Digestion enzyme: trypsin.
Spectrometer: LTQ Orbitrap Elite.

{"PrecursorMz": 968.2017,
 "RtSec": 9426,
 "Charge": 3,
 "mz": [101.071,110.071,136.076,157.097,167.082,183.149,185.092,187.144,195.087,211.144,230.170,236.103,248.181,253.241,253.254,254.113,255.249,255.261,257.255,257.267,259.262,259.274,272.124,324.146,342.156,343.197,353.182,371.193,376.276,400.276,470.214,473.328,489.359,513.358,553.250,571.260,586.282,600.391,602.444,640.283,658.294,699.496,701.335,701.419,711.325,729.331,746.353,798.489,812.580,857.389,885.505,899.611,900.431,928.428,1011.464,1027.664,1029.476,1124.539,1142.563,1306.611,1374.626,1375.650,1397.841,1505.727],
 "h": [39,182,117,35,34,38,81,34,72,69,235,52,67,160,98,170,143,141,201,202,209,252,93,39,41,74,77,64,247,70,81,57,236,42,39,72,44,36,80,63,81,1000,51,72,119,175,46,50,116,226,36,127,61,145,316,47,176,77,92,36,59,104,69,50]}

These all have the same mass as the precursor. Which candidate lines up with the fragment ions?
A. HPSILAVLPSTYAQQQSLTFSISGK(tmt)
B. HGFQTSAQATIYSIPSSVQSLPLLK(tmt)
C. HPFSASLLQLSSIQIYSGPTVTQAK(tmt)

B (HGFQTSAQATIYSIPSSVQSLPLLK(tmt)). The b and y ion matches total 1 for A, 18 for B and 1 for C.

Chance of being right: 0.99
Peak labels: y1 = 376.28, y2 = 489.36, y3 = 602.44, y4 = 699.50, y5 = 812.58, y6 = 899.61, y7 = 1027.66, b2 = 195.09, b3 = 342.16, b4 = 470.21, b5 = 571.26, b6 = 658.29, b7 = 729.33, b8 = 857.39, b9 = 928.43, b10 = 1029.48, b11 = 1142.56, b14 = 1505.73, b3-18 = 324.15, b5-18 = 553.25, b6-18 = 640.28, b7-18 = 711.33, b10-18 = 1011.46, b11-18 = 1124.54, a7 = 701.34, a9 = 900.43, int(PS-28) = 157.10, int(PS-18) = 167.08, int(IP-28) = 183.15, int(PS) = 185.09, int(IP) = 211.14, int(PSS-18) = 254.11, int(PSS) = 272.12, int(PSSV) = 371.19, int(PSSVQS) = 586.28, Imm-Q = 101.07, Imm-H = 110.07, Imm-Y = 136.08, cleaved tag = 230.17